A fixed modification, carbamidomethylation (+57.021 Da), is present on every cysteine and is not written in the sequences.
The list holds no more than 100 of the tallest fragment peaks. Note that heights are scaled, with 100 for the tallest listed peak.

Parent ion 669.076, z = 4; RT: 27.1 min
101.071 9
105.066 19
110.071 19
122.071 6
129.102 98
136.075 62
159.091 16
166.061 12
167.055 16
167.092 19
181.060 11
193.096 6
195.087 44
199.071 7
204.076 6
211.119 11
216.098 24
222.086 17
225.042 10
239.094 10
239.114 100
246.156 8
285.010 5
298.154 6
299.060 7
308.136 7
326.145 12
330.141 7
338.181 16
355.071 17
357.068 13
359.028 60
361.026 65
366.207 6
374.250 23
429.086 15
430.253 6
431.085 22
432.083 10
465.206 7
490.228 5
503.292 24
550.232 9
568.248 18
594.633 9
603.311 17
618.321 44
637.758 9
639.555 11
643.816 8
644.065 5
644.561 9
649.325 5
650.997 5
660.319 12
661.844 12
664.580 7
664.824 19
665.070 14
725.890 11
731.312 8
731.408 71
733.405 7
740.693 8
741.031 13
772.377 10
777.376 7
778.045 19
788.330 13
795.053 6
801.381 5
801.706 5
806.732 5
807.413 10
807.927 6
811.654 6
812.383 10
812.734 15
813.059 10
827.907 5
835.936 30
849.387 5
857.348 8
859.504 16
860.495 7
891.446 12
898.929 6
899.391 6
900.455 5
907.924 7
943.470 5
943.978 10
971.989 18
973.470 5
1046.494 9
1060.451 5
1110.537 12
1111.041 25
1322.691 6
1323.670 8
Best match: THSQGGYGSQGYKYNWKLDEARK
Posterior probability: 0.99
Not ruled out: none close
Elemental formula: C118H173N35O37 | Calculated mass: 2672.2732 Da | Share of listed intensity explained: 56% | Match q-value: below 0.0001 | Precursor neutral mass: 2672.275 Da
Peaks accounted for: imm Q 101.071, imm H 110.071, y1-H2O 129.102, imm Y 136.075, imm W 159.091, a2 211.119, internal SQ 216.098, b2 239.114, a3 298.154, b3-H2O 308.136, b3 326.145, internal SQGG 330.141, y6 2+ 366.207, y3 374.250, y7 2+ 430.253, y4 503.292, b6-H2O 550.232, b6 568.248, y5 618.321, y22 4+ 643.816, y22 4+ isotope 644.065, y10 2+ 661.844, p-H2O 4+ 664.580, p-NH3 4+ 664.824, p-NH3 4+ isotope 665.070, y11 2+ 725.890, b7 731.312, y6 731.408, y19 3+ 740.693, y19 3+ isotope 741.031, b8 788.330, y12 2+ 807.413, y21 3+ 812.383, y13 2+ 835.936, b9-H2O 857.348, y7 859.504, y14-NH3 2+ 891.446, b16-NH3 2+ 899.391, y15 2+ 943.470, y15 2+ isotope 943.978, y16 2+ 971.989, b11 1060.451, y19 2+ 1110.537, y19 2+ isotope 1111.041, y10 1322.691

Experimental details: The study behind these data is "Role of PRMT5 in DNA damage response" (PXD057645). The sample is from Homo sapiens. Conditions of this sample: treatment: untreated. The protease here was trypsin. Peptides were fragmented with HCD and the spectra were recorded on Orbitrap Exploris 240.